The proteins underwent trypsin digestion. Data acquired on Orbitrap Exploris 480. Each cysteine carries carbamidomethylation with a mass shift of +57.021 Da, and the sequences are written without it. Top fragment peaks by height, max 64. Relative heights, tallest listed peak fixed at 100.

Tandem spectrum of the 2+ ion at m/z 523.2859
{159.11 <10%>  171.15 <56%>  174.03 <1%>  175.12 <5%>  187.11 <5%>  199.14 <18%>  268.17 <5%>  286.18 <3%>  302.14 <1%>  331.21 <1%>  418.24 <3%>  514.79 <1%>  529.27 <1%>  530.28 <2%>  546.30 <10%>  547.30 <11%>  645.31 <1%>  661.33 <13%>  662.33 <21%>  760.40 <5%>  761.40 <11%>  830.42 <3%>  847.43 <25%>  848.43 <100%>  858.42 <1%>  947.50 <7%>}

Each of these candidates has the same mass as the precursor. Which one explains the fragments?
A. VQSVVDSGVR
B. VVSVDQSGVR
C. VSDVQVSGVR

Answer: B, VVSVDQSGVR.

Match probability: 99%
Fragment matches:
int. VS-CO 159.11
a2+ 171.15
y1+ 175.12
int. VS 187.11
b2+ 199.14
b3-H2O+ 268.17
b3+ 286.18
int. SVD 302.14
y3+ 331.21
y4+ 418.24
y5-NH3+ 529.27
y5+ 546.30
y6+ 661.33
y7+ 760.40
y8+ 847.43